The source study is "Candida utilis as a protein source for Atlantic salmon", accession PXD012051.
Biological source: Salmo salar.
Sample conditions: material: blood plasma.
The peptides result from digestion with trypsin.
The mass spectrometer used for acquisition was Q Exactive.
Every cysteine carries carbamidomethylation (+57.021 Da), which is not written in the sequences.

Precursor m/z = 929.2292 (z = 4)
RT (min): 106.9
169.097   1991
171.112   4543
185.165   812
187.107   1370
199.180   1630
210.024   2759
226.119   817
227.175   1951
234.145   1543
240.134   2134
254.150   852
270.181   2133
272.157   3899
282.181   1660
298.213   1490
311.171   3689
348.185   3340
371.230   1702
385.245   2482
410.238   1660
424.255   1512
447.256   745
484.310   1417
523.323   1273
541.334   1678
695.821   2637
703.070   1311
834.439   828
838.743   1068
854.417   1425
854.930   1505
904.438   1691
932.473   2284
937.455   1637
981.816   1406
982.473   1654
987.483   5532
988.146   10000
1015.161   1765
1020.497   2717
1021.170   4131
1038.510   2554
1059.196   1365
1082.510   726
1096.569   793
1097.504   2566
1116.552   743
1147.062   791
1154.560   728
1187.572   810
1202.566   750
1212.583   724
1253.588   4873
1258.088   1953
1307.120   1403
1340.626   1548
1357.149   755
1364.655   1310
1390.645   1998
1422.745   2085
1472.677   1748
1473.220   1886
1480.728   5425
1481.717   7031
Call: GIVSALIVPALEEEKNKDMATLHGVCGTNFAVNSK with an M+1 precursor
Confidence: 55%
Next best: GIVSALIVPALEEEKN[Deamidated]KDMATLHGVCGTNFAVNSK (confidence 25%)
The extra dalton could be deamidation or an isotope peak.
Marked peaks for the leading candidate: 171.112 b2, 234.145 y2, 254.150 SAL-H2O internal, 270.181 b3, 272.157 SAL internal, 282.181 PAL internal, 298.213 ALI internal, 348.185 y3, 371.230 IVSA internal, 385.245 SALI internal, 410.238 b5-H2O, 447.256 y4, 523.323 b6-H2O, 541.334 b6, 695.821 y13^2, 987.483 y27^3, 1020.497 y28^3, 1082.510 y20^2, 1096.569 b21-H2O^2, 1097.504 y10, 1202.566 y22-NH3^2, 1253.588 y12, 1390.645 y13, 1480.728 y27^2